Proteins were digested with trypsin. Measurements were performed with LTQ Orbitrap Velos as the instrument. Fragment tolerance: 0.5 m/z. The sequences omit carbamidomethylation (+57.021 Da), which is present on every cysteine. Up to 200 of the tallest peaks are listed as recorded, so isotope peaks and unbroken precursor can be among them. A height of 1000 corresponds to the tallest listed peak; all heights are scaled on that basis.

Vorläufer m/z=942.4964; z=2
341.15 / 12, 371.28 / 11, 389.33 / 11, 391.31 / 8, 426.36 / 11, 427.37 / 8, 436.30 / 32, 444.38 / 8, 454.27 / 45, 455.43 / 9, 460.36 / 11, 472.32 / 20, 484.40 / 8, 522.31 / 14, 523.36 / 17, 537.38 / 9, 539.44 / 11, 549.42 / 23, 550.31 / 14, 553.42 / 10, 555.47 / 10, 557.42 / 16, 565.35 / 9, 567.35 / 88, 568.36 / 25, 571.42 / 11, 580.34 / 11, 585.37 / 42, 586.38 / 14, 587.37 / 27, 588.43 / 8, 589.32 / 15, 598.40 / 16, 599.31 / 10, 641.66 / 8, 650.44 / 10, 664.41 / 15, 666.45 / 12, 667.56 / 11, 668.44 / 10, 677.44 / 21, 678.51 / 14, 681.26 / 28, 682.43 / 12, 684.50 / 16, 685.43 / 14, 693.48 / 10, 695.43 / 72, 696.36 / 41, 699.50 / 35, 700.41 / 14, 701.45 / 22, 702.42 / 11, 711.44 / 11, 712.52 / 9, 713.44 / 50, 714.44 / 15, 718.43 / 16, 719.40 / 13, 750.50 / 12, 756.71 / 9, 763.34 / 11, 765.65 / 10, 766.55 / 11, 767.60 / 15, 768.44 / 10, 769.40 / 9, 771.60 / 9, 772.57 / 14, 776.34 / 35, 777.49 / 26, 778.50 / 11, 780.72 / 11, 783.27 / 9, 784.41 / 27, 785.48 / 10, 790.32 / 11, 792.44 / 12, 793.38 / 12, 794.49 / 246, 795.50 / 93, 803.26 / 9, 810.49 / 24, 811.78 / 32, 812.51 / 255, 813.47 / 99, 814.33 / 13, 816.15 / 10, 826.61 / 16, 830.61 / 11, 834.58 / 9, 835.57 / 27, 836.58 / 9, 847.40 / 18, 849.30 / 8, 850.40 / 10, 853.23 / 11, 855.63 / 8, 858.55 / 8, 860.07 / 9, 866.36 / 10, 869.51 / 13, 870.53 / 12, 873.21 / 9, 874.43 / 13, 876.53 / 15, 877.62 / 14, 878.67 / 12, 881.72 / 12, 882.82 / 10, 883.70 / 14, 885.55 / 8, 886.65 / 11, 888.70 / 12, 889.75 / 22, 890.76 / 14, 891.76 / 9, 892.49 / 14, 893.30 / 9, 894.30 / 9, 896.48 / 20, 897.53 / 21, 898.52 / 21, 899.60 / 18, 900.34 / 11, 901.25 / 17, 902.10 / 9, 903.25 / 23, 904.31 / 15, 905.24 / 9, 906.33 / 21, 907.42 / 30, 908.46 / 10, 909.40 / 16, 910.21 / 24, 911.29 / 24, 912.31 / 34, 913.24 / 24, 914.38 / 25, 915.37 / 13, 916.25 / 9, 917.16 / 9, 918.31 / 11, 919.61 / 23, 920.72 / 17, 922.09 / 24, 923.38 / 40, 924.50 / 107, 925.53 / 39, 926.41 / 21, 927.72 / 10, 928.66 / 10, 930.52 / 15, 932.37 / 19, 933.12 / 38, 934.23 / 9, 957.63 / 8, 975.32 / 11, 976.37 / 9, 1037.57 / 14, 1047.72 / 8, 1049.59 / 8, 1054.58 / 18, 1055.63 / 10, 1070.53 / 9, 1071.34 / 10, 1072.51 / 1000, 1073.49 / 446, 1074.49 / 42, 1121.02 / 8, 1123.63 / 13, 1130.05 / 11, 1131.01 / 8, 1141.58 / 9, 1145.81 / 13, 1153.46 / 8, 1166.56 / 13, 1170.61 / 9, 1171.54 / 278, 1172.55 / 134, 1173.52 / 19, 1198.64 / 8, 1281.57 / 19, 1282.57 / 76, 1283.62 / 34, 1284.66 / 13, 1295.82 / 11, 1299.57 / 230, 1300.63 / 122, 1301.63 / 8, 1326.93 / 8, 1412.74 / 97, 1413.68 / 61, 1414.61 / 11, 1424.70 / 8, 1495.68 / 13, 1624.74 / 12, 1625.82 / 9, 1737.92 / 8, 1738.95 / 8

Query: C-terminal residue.
Lysine (K)

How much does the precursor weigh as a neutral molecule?
Subtract 1.00728 from the m/z and multiply the result by 2: 1882.978 Da.

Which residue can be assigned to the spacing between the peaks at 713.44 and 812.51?
The separation is 99.07, consistent with valine (V) at residue mass 99.07.

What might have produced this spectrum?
{"TLGSLIQVPQEEEAELK": "almost certain, 99%"}

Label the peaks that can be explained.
[(454.27, "b(5)-H2O"), (455.43, "b(5)-H2O isotope"), (567.35, "b(6)-H2O"), (585.37, "b(6)"), (586.38, "b(6) isotope"), (695.43, "b(7)-H2O"), (701.45, "y(6)-NH3"), (702.42, "y(6)-NH3 isotope"), (713.44, "b(7)"), (714.44, "b(7) isotope"), (784.41, "a(8)"), (794.49, "b(8)-H2O"), (812.51, "b(8)"), (813.47, "b(8) isotope"), (835.57, "y(15)++"), (1072.51, "y(9)"), (1073.49, "y(9) isotope"), (1171.54, "y(10)"), (1172.55, "y(10) isotope"), (1282.57, "y(11)-NH3"), (1283.62, "y(11)-NH3 isotope"), (1299.57, "y(11)"), (1300.63, "y(11) isotope"), (1412.74, "y(12)"), (1413.68, "y(12) isotope")]

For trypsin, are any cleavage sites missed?
It has none.

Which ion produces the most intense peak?
m/z 1072.51 corresponds to y(9), i.e. the last 9 residues (PQEEEAELK), charge 1+.

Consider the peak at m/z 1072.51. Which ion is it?
Identity of m/z 1072.51: y(9) - the last 9 residues (PQEEEAELK), charge 1+.